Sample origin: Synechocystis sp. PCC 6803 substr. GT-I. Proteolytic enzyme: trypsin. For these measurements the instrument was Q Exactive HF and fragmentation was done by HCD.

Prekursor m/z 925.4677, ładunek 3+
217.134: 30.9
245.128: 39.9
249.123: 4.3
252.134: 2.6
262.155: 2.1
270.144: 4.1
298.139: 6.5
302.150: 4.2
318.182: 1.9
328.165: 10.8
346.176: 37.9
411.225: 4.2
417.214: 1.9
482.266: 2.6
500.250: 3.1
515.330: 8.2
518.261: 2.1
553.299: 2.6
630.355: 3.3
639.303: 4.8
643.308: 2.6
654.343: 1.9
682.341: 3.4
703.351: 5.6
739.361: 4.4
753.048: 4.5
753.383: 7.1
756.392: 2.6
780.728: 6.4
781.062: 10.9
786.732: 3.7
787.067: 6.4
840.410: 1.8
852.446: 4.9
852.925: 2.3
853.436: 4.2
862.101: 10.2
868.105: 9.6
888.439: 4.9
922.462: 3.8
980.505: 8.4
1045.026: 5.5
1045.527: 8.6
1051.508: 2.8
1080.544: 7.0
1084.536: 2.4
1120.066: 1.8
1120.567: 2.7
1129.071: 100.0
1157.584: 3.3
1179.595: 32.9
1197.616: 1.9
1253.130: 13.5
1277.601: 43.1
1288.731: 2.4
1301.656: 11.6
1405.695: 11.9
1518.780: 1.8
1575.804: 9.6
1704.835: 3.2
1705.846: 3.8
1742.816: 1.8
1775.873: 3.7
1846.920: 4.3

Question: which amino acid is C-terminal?
Residue: arginine (R).

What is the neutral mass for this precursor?
The expression (m/z − 1.00728) × 3 evaluates to 2773.381 Da.

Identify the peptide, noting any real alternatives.
TAPFTPAEIAAEGIKPEEYEDIVQR
Est. probability: 99%
Next best: none close

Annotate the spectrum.
1129.071,y20++
1277.601,y10+
245.128,int. PF
346.176,int. PFT
1179.595,y21++
217.134,int. PF-CO
1253.130,y22++
1405.695,y11+
1301.656,y23++
328.165,int. PFT-H2O
868.105,y23+++
1575.804,y13+
1045.527,y18++ M+1
980.505,y17++
515.330,y4+
1080.544,y19++
298.139,int. PAE
703.351,y11++
1045.026,y18++
888.439,y15++
639.303,y10++
1846.920,y16+
249.123,int. FT
411.225,int. PAEI
853.436,b17-H2O++
270.144,b3+
922.462,y7+
1705.846,y14+ M+1
1775.873,y15+
630.355,y5+
1704.835,y14+
500.250,b5-H2O+
1051.508,y8+
1120.567,y20-NH3++
643.308,int. PFTPAE
553.299,int. PAEIAA
252.134,b3-H2O+
852.925,y14++
518.261,b5+
417.214,b4+
1120.066,y20-H2O++
1518.780,y12+